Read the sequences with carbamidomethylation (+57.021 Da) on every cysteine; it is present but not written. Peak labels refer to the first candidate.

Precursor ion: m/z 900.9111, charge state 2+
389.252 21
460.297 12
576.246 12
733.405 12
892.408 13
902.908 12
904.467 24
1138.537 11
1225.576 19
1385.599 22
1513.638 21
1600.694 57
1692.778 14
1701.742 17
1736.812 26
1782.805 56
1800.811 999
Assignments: y3+ (389.25), y6+ (733.41), y8+ (904.47), y10+ (1138.54), y11+ (1225.58), y12+ (1385.60), y15+ (1600.69), y16+ (1701.74), b6+ (576.25), p+ (1800.81)
Peptide call: VTSGACSSM[+15.9949]GNCLAITR
P(correct): 0.99
PTMs: oxidation on M9
Calculated mass: 1799.7964 Da

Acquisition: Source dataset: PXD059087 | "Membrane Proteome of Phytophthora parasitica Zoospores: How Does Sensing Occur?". The biological material was derived from Phytophthora nicotianae. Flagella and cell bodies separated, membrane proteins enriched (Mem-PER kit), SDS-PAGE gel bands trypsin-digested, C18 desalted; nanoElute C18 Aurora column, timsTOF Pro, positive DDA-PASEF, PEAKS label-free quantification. Cleaved with trypsin. Tandem mass spectra were obtained on timsTOF Pro.